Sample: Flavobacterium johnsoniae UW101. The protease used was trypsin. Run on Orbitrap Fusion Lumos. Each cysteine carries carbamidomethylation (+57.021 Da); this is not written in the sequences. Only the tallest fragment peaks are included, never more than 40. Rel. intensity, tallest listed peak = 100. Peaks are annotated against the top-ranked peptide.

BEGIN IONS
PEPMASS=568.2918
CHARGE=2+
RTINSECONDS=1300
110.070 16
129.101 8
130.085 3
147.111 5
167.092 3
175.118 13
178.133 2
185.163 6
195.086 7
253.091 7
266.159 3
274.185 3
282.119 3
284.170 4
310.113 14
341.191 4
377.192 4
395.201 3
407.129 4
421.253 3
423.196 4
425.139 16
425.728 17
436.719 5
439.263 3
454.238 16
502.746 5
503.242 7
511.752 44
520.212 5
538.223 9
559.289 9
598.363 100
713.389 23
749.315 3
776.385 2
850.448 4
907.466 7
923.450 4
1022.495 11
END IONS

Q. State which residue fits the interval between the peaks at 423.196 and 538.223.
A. Difference 115.027, in line with aspartate (D) (residue mass 115.027).

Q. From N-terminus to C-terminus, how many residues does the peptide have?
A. A total of 10 residues.

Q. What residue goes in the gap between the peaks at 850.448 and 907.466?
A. Delta = 57.018; match: glycine (G) (residue mass 57.021).

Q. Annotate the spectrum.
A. 110.070 = Imm-H, 167.092 = GH-CO internal, 175.118 = y1+, 195.086 = GH internal, 253.091 = HD internal, 274.185 = y2+, 310.113 = N[Deamidated]GH internal, 395.201 = a4+, 423.196 = b4+, 425.139 = N[Deamidated]GHD internal, 425.728 = y7++, 454.238 = y8++, 502.746 = y9-H2O++, 503.242 = y9-NH3++, 511.752 = y9++, 520.212 = b5-H2O+, 538.223 = b5+, 559.289 = precursor-H2O++, 598.363 = y5+, 713.389 = y6+, 850.448 = y7+, 907.466 = y8+, 1022.495 = y9+

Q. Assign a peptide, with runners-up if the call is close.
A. IN[Deamidated]GHDPQVVR
Chance of being right: 99%
Lower-ranked matches: none

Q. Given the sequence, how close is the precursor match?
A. The deviation from the calculated m/z of 568.2964 is -8.0 ppm.

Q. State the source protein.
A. Transcription termination factor Rho (rho, A5FAW0), residues 308 to 317.